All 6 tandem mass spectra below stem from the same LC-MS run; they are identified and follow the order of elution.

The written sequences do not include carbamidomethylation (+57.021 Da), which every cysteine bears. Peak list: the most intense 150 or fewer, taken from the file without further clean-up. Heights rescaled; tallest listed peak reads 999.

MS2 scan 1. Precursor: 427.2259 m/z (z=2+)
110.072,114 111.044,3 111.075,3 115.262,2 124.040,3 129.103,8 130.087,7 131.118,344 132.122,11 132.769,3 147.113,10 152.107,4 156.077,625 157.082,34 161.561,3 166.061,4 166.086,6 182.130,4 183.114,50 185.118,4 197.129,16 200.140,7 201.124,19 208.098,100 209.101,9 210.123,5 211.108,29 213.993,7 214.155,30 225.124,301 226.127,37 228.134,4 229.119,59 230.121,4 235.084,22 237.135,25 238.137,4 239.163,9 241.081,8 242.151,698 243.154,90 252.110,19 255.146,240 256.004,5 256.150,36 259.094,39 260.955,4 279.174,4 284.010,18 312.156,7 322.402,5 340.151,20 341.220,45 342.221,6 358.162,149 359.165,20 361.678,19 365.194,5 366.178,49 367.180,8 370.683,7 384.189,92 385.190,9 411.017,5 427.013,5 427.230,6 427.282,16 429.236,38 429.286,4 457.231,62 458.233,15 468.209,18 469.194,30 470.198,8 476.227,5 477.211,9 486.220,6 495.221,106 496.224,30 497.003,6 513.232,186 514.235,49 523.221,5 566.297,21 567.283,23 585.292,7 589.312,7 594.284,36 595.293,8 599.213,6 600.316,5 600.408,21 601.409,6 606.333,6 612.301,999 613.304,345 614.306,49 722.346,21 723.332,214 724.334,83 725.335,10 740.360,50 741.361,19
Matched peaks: 110.07 [H immonium] | 111.08 [H immonium iso1] | 156.08 [y1] | 157.08 [y1 iso1] | 200.14 [int. QV-CO] | 201.12 [int. VE-CO] | 211.11 [int. VE-H2O] | 214.16 [a2] | 225.12 [b2-NH3] | 226.13 [b2-NH3 iso1] | 228.13 [int. QV] | 229.12 [int. VE] | 230.12 [int. VE iso1] | 237.14 [y2-H2O] | 238.14 [y2-H2O iso1] | 241.08 [int. EE-H2O] | 242.15 [b2] | 243.15 [b2 iso1] | 255.15 [y2] | 256.15 [y2 iso1] | 259.09 [int. EE] | 340.15 [int. VEE-H2O] | 341.22 [b3] | 342.22 [b3 iso1] | 358.16 [int. VEE] | 359.17 [int. VEE iso1] | 361.68 [y6-H2O++] | 366.18 [y3-H2O] | 367.18 [y3-H2O iso1] | 370.68 [y6++] | 384.19 [y3] | 385.19 [y3 iso1] | 457.23 [int. VEEV] | 458.23 [int. VEEV iso1] | 486.22 [int. QVEE] | 495.22 [y4-H2O] | 496.22 [y4-H2O iso1] | 513.23 [y4] | 514.24 [y4 iso1] | 612.30 [y5] | 613.30 [y5 iso1] | 614.31 [y5 iso2] | 722.35 [y6-H2O] | 723.33 [y6-NH3] | 724.33 [y6-NH3 iso1] | 725.34 [y6-NH3 iso2] | 740.36 [y6] | 741.36 [y6 iso1]
Likeliest peptide: LQVEEVH
Certainty: 99%

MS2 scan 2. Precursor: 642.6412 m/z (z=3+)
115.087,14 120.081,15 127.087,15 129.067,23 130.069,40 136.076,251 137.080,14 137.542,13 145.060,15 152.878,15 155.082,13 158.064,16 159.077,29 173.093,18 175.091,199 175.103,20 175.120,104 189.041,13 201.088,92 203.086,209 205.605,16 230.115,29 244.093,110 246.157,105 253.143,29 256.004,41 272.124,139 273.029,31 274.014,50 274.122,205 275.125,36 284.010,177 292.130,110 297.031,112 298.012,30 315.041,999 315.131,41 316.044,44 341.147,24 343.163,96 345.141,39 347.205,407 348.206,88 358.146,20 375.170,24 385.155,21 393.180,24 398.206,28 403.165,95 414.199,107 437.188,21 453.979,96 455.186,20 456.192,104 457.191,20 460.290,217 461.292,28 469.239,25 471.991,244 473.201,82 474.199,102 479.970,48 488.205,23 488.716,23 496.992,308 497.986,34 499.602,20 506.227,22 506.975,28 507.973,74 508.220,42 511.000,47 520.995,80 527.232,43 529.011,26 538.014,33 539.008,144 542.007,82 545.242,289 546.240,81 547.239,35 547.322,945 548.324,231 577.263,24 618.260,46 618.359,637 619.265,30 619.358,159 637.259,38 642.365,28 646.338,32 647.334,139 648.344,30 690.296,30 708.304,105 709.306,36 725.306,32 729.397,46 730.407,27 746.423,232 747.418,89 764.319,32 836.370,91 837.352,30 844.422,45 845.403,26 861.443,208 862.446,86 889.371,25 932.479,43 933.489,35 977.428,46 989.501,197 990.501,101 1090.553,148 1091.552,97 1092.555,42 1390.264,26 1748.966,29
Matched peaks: 129.07 [int. GA] | 136.08 [Y immonium] | 137.08 [Y immonium iso1] | 155.08 [int. TA-H2O] | 159.08 [int. TG] | 173.09 [int. TA] | 175.09 [a2] | 175.12 [y1] | 201.09 [int. AE] | 203.09 [b2] | 230.12 [int. QT] | 244.09 [int. DQ] | 246.16 [y2] | 272.12 [int. AAE] | 274.12 [b3] | 275.13 [b3 iso1] | 292.13 [int. YQ] | 315.13 [int. ADQ] | 343.16 [int. AAEA] | 345.14 [int. TGAD] | 347.21 [y3] | 348.21 [y3 iso1] | 375.17 [a4] | 385.16 [b4-H2O] | 393.18 [int. YQT] | 403.17 [b4] | 456.19 [b5-H2O] | 457.19 [b5-H2O iso1] | 460.29 [y4] | 461.29 [y4 iso1] | 474.20 [b5] | 527.23 [b6-H2O] | 545.24 [b6] | 546.24 [b6 iso1] | 547.24 [b6 iso2] | 547.32 [y5] | 548.32 [y5 iso1] | 618.36 [y6] | 619.36 [y6 iso1] | 690.30 [b7-H2O] | 708.30 [b7] | 709.31 [b7 iso1] | 729.40 [y7-NH3] | 746.42 [y7] | 836.37 [b8] | 844.42 [y8-NH3] | 861.44 [y8] | 862.45 [y8 iso1] | 932.48 [y9] | 933.49 [y9 iso1] | 989.50 [y10] | 990.50 [y10 iso1] | 1090.55 [y11] | 1091.55 [y11 iso1] | 1092.56 [y11 iso2]
Likeliest peptide: MAAEAAYQTGADQASITAR
Certainty: 99%

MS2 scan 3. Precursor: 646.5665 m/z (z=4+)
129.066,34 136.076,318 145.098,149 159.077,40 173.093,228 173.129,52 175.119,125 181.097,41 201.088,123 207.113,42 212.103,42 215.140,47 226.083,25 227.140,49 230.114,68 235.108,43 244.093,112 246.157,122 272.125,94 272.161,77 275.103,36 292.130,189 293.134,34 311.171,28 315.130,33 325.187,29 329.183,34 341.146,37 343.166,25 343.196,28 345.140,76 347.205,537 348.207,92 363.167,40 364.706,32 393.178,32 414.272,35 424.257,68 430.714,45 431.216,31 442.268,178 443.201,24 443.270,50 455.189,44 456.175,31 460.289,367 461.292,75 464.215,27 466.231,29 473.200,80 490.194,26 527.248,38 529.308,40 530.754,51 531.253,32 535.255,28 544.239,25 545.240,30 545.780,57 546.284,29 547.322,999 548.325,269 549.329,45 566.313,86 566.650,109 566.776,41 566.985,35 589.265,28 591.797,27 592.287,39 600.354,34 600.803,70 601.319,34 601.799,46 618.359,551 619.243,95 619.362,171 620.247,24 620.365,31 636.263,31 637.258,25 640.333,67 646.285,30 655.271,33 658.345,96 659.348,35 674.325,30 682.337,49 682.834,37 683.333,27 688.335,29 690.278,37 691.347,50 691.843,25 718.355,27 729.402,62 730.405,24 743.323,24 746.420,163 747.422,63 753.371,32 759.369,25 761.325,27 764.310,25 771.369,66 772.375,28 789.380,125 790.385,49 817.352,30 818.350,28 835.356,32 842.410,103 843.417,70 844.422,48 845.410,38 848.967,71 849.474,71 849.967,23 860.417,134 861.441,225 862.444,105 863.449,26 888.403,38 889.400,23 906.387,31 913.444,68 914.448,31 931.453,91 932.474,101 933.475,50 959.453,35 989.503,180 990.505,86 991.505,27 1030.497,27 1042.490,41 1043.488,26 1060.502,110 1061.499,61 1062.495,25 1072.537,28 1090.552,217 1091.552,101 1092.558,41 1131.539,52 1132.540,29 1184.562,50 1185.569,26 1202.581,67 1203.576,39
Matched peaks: 129.07 [int. GA] | 136.08 [Y immonium] | 145.10 [a2] | 159.08 [int. TG] | 173.09 [b2] | 175.12 [y1] | 201.09 [int. AE] | 207.11 [int. AY-CO] | 212.10 [int. QT-H2O] | 215.14 [int. IT] | 230.11 [int. QT] | 235.11 [int. AY] | 244.09 [int. DQ] | 246.16 [y2] | 272.13 [int. AAE] | 272.16 [b3] | 292.13 [int. YQ] | 293.13 [int. YQ iso1] | 311.17 [b4-H2O] | 315.13 [int. ADQ] | 329.18 [b4] | 345.14 [int. TGAD] | 347.21 [y3] | 348.21 [y3 iso1] | 363.17 [int. AYQ] | 364.71 [y7-H2O++] | 393.18 [int. YQT] | 414.27 [a5] | 424.26 [b5-H2O] | 442.27 [b5] | 443.27 [b5 iso1] | 460.29 [y4] | 461.29 [y4 iso1] | 464.22 [int. AYQT] | 545.78 [y11++] | 546.28 [y11++ iso1] | 547.32 [y5] | 548.33 [y5 iso1] | 549.33 [y5 iso2] | 600.35 [y6-H2O] | 600.80 [y12-H2O++] | 618.36 [y6] | 619.36 [y6 iso1] | 620.37 [y6 iso2] | 640.33 [b7-H2O] | 658.35 [b7] | 659.35 [b7 iso1] | 682.34 [y13-H2O++] | 682.83 [y13-H2O++ iso1] | 683.33 [y13-H2O++ iso2] | 691.35 [y13++] | 691.84 [y13++ iso1] | 746.42 [y7] | 747.42 [y7 iso1] | 753.37 [y15-H2O++] | 771.37 [b8-H2O] | 772.38 [b8-H2O iso1] | 789.38 [b8] | 790.39 [b8 iso1] | 842.41 [b9-H2O] | 843.42 [b9-H2O iso1] | 844.42 [b9-H2O iso2] | 860.42 [b9] | 861.44 [y8] | 862.44 [y8 iso1] | 863.45 [y8 iso2] | 913.44 [b10-H2O] | 914.45 [b10-H2O iso1] | 931.45 [b10] | 932.47 [y9] | 933.48 [y9 iso1] | 989.50 [y10] | 990.51 [y10 iso1] | 991.51 [y10 iso2] | 1042.49 [b11-H2O] | 1043.49 [b11-H2O iso1] | 1060.50 [b11] | 1061.50 [b11 iso1] | 1062.50 [b11 iso2] | 1072.54 [y11-H2O] | 1090.55 [y11] | 1091.55 [y11 iso1] | 1092.56 [y11 iso2] | 1131.54 [b12] | 1132.54 [b12 iso1] | 1184.56 [b13-H2O] | 1185.57 [b13-H2O iso1] | 1202.58 [b13] | 1203.58 [b13 iso1]
Likeliest peptide: TAVGLSEMAAEAAYQTGADQASITAR
Certainty: 99%

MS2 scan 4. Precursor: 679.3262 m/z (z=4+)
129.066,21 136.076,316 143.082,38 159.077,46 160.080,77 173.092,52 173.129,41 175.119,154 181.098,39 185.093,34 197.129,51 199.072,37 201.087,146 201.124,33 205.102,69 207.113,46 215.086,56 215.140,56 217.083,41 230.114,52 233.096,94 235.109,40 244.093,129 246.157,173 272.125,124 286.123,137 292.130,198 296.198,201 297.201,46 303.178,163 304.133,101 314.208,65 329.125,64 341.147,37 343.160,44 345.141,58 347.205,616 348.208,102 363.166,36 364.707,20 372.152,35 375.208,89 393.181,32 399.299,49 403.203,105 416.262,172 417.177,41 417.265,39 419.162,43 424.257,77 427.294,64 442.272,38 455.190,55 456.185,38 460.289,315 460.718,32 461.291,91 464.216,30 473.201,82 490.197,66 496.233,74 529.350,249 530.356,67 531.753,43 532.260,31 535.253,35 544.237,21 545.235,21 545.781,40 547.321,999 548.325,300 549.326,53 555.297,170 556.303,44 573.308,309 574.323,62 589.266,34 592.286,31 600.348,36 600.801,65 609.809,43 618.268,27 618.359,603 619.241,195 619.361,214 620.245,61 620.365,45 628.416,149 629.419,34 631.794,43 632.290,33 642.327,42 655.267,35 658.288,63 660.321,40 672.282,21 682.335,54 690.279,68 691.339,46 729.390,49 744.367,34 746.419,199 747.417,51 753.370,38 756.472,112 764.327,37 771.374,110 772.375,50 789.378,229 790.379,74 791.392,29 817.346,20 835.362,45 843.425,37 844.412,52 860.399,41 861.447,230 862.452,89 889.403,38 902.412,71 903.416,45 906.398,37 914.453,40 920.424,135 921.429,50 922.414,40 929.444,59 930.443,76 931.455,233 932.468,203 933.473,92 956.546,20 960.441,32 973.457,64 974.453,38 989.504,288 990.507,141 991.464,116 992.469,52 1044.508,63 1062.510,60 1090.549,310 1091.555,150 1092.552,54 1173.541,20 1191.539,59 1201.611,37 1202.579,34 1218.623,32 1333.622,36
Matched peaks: 129.07 [int. GA] | 136.08 [Y immonium] | 143.08 [int. AA] | 159.08 [int. TG] | 173.09 [int. TA] | 173.13 [int. LS-CO] | 175.12 [y1] | 197.13 [int. IT-H2O] | 199.07 [int. SE-H2O] | 201.09 [int. AE] | 201.12 [int. LS] | 205.10 [a2] | 207.11 [int. AY-CO] | 215.09 [b2-H2O] | 215.14 [int. IT] | 217.08 [int. SE] | 230.11 [int. QT] | 233.10 [b2] | 235.11 [int. AY] | 244.09 [int. DQ] | 246.16 [y2] | 272.13 [int. AAE] | 286.12 [b3-H2O] | 292.13 [int. YQ] | 304.13 [b3] | 343.16 [int. AAEA] | 345.14 [int. TGAD] | 347.21 [y3] | 348.21 [y3 iso1] | 363.17 [int. AYQ] | 364.71 [y7-H2O++] | 372.15 [int. GADQ] | 375.21 [a4] | 393.18 [int. YQT] | 403.20 [b4] | 419.16 [int. SEMA] | 460.29 [y4] | 461.29 [y4 iso1] | 464.22 [int. AYQT] | 545.78 [y11++] | 547.32 [y5] | 548.33 [y5 iso1] | 549.33 [y5 iso2] | 555.30 [b6-H2O] | 556.30 [b6-H2O iso1] | 573.31 [b6] | 600.35 [y6-H2O] | 600.80 [y12-H2O++] | 609.81 [y12++] | 618.36 [y6] | 619.36 [y6 iso1] | 620.37 [y6 iso2] | 642.33 [b7-H2O] | 682.34 [y13-H2O++] | 691.34 [y13++] | 729.39 [y7-NH3] | 746.42 [y7] | 747.42 [y7 iso1] | 753.37 [y15-H2O++] | 771.37 [b8-H2O] | 772.38 [b8-H2O iso1] | 789.38 [b8] | 790.38 [b8 iso1] | 844.41 [y8-NH3] | 861.45 [y8] | 862.45 [y8 iso1] | 902.41 [b9-H2O] | 903.42 [b9-H2O iso1] | 920.42 [b9] | 921.43 [b9 iso1] | 973.46 [b10-H2O] | 974.45 [b10-H2O iso1] | 989.50 [y10] | 990.51 [y10 iso1] | 991.46 [b10] | 992.47 [b10 iso1] | 1090.55 [y11] | 1091.56 [y11 iso1] | 1092.55 [y11 iso2] | 1173.54 [b12-H2O] | 1191.54 [b12] | 1333.62 [b14]
Likeliest peptide: MTAVGLSEMAAEAAYQTGADQASITAR
Certainty: 99%

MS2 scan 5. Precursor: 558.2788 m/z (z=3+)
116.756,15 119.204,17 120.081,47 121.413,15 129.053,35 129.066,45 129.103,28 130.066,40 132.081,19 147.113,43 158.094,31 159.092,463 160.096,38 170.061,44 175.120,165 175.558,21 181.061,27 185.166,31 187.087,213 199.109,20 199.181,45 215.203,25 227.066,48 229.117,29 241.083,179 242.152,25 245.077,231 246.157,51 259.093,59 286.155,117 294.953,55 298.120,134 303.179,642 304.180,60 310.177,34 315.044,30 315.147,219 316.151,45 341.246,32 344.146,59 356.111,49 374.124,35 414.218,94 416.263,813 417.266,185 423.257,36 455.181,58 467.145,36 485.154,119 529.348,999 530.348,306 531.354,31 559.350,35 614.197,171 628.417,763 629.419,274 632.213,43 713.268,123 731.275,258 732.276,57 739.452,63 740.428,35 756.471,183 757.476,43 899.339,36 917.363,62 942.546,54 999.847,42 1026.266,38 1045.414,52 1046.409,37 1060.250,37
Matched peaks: 129.07 [int. GA] | 158.09 [y1-NH3] | 159.09 [W immonium] | 160.10 [W immonium iso1] | 175.12 [y1] | 227.07 [int. ED-H2O] | 229.12 [int. EV] | 241.08 [b2-H2O] | 242.15 [int. IGA] | 245.08 [int. ED] | 246.16 [y2] | 259.09 [b2] | 286.16 [y3-NH3] | 303.18 [y3] | 304.18 [y3 iso1] | 315.15 [int. WQ] | 316.15 [int. WQ iso1] | 344.15 [int. DEV] | 414.22 [int. VWQ] | 416.26 [y4] | 417.27 [y4 iso1] | 485.15 [b4-H2O] | 529.35 [y5] | 530.35 [y5 iso1] | 531.35 [y5 iso2] | 614.20 [b5-H2O] | 628.42 [y6] | 629.42 [y6 iso1] | 632.21 [b5] | 713.27 [b6-H2O] | 731.28 [b6] | 732.28 [b6 iso1] | 739.45 [y7-NH3] | 756.47 [y7] | 757.48 [y7 iso1] | 899.34 [b7-H2O] | 917.36 [b7] | 1045.41 [b8] | 1046.41 [b8 iso1]
Likeliest peptide: EEEDEVWQVIIGAR
Certainty: 98%

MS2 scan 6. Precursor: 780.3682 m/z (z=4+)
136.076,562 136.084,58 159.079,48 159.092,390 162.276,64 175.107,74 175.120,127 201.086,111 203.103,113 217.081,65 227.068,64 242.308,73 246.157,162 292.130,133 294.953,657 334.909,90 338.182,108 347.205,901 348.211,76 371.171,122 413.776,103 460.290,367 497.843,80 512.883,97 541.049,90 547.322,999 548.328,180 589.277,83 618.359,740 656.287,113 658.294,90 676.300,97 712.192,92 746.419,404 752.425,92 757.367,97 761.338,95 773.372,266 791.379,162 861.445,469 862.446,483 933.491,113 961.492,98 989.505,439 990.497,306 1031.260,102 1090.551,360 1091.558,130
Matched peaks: 136.08 [Y immonium] | 159.08 [int. TG] | 159.09 [W immonium] | 175.11 [a2] | 175.12 [y1] | 201.09 [int. AE] | 203.10 [b2] | 217.08 [int. SE] | 246.16 [y2] | 292.13 [int. YQ] | 347.21 [y3] | 348.21 [y3 iso1] | 371.17 [b3-H2O] | 460.29 [y4] | 547.32 [y5] | 548.33 [y5 iso1] | 618.36 [y6] | 746.42 [y7] | 773.37 [b7-H2O] | 791.38 [b7] | 861.45 [y8] | 862.45 [y8 iso1] | 933.49 [a9] | 961.49 [b9] | 989.51 [y10] | 1090.55 [y11] | 1091.56 [y11 iso1]
Likeliest peptide: TTWMTAVGLSEM[Oxidation]AAEAAYQTGADQASITAR
Certainty: 90%

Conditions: Organism(s): Homo sapiens. Fragmentation | HCD.